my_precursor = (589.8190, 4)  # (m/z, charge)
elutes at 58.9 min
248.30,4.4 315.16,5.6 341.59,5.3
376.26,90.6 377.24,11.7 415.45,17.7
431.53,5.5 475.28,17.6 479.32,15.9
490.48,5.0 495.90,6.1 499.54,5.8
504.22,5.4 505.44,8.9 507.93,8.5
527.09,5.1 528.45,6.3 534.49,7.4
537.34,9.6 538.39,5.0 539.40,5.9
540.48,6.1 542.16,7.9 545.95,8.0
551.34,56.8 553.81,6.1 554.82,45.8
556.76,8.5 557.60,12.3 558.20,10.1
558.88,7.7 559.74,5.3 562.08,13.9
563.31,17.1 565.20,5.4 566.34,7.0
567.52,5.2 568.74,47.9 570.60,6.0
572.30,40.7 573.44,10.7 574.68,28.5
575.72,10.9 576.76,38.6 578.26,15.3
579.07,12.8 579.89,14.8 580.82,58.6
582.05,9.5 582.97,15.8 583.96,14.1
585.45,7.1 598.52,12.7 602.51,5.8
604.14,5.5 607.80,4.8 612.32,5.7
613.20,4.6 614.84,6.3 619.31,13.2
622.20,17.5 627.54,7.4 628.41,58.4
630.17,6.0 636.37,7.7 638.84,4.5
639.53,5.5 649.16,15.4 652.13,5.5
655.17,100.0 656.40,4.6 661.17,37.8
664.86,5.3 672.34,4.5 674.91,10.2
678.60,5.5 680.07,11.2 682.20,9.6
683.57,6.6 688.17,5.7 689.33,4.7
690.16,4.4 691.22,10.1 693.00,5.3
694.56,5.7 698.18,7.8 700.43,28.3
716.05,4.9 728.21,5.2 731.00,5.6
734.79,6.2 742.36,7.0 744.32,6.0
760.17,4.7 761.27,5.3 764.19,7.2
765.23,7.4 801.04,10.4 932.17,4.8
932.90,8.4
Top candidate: (tmt)-IPNQFQGSPPAPSDESVK(tmt) (almost certain)
Elemental formula: C99[13C]8H168N24[15N]2O33; Calculated monoisotopic mass: 2355.2476 Da; Precursor error: -0.3 ppm; Share of listed intensity explained: 23%; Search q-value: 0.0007; Protein match: Heme-binding protein 1 (Hebp1, Q9R257); Location: 104-121; Precursor neutral mass: 2355.247 Da; Residues the ladder does not order: I1-Q4, F5-Q6, G7-S8, P10-S16
Peak identities:
376.26,y1
628.41,y10²⁺
551.34,b8²⁺
700.43,y12²⁺
475.28,y2
579.89,y9²⁺
377.24,y1 M+1
674.91,b11-H2O²⁺
537.34,b3-NH3
682.20,b4

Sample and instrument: Organism of origin: Mus musculus. Digested with trypsin. Fragmentation used: CID. Expect fragment mass errors of up to 0.5 m/z.